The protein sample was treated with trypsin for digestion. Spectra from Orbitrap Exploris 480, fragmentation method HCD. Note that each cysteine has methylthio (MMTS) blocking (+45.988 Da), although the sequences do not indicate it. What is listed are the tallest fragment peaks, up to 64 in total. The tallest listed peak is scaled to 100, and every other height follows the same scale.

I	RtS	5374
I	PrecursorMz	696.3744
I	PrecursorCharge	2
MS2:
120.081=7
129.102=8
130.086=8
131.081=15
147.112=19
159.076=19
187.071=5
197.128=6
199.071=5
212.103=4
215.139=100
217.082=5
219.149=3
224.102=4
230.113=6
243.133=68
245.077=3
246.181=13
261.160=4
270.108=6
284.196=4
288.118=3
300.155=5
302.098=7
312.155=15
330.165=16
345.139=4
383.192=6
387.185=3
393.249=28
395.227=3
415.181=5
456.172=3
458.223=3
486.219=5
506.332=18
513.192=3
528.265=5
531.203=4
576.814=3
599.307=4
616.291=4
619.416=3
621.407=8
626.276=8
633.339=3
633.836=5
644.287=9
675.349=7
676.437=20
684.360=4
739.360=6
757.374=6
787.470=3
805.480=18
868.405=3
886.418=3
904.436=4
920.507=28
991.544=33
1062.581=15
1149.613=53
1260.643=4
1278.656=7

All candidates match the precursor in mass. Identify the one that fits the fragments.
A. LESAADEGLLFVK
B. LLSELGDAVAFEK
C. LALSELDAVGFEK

Candidate A.

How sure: almost certain
Fragment annotation: 215.14 -> a2, 243.13 -> b2, 1149.61 -> y11, 991.54 -> y9, 393.25 -> y3, 920.51 -> y8, 676.44 -> y6, 147.11 -> y1, 159.08 -> internal-SA, 805.48 -> y7, 506.33 -> y4, 330.17 -> b3, 1062.58 -> y10, 131.08 -> internal-SA-28, 312.16 -> b3-18, 246.18 -> y2, 130.09 -> y1-17, 129.10 -> y1-18, 120.08 -> imm F, 1278.66 -> y12, 302.10 -> internal-DEG, 383.19 -> b4-18, 230.11 -> internal-SAA, 270.11 -> internal-ESA-18, 199.07 -> internal-ES-18, 415.18 -> internal-DEGL, 300.16 -> internal-EGL, 187.07 -> internal-AD, 217.08 -> internal-ES, 345.14 -> internal-SAAD, 212.10 -> internal-SAA-18, 1260.64 -> y12-18, 284.20 -> internal-GLL, 261.16 -> internal-LF, 288.12 -> internal-ESA, 619.42 -> y5, 886.42 -> b9, 245.08 -> internal-DE, 787.47 -> y7-18, 868.41 -> b9-18